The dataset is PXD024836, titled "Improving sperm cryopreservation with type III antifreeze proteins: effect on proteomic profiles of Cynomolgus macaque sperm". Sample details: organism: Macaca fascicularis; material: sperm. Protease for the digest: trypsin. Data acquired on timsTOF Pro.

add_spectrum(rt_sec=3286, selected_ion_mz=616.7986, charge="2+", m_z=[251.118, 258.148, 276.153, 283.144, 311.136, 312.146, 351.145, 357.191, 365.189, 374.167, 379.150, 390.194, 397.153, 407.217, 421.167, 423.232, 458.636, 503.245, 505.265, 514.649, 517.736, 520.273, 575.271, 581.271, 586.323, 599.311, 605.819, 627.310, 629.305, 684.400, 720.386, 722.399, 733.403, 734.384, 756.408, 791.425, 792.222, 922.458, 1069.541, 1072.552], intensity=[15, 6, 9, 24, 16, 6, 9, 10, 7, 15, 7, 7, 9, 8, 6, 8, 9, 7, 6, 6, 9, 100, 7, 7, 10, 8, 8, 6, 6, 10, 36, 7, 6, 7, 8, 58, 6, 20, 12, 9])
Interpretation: YFMASLPFEK
Confidence: 0.99
Runners-up: n/a
Modified residues: none; Elemental formula: C60H85N11O15S; Precursor mass error: -9.8 ppm; Cleavages seen: 6 of 9; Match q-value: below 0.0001; Observed mass: 1231.583 Da; Order not fixed by the main ion series: S5-L6, P7-F8, E9-K10
Assigned peaks: y2-H2O at 258.148, y2 at 276.153, a2 at 283.144, b2 at 311.136, int. PFE at 374.167, y4-NH3 at 503.245, y4 at 520.273, y6 at 720.386, y7 at 791.425, y8 at 922.458, y9 at 1069.541